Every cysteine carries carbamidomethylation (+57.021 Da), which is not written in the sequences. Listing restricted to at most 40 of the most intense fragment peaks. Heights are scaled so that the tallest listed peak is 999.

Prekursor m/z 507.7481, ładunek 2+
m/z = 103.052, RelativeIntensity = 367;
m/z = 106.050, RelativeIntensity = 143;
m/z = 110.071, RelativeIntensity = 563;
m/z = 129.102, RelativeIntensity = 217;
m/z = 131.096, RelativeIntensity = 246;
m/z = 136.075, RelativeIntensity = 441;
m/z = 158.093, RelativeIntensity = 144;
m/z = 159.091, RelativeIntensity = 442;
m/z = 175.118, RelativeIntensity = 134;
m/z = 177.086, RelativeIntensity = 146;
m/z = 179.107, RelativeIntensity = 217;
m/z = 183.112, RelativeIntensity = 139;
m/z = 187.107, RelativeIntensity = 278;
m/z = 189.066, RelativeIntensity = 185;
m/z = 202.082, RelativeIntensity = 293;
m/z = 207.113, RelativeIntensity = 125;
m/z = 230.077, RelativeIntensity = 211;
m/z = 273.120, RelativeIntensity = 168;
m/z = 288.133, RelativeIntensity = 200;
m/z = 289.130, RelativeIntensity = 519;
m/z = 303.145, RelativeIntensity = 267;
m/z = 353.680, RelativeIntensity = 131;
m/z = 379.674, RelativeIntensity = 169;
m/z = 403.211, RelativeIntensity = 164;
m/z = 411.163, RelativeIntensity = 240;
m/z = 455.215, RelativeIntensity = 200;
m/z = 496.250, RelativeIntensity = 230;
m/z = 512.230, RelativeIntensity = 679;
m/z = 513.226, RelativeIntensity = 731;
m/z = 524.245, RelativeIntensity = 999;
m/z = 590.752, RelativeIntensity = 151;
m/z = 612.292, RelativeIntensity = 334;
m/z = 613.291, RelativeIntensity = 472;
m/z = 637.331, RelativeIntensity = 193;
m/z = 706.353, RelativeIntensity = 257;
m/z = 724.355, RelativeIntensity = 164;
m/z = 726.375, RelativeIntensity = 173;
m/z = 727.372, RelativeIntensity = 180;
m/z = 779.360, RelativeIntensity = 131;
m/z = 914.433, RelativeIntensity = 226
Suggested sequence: HSDAIISNAS - 99%
PTMs: none
Share of listed intensity explained: 29%
Cleavages seen: 6 of 9
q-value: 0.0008
Stretches of unproven order: H1-A4
Assignments: y1 (106.050); y2 (177.086); b4 (411.163); b5 (524.245); b6 (637.331); b7 (724.355); y3-H2O (273.120); b7-H2O (706.353); b7-H2O++ (353.680); a5 (496.250); immonium H (110.071)

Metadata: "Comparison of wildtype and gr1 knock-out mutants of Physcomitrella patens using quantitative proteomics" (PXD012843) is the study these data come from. Derived from Physcomitrium patens. Sample conditions: material: protonema; treatment: low light; mixed genotypes: wild type background (plastid roGFP2 sensor line) and gr1 knockout. The proteins underwent trypsin digestion. Instrument: Q Exactive; fragmentation: HCD.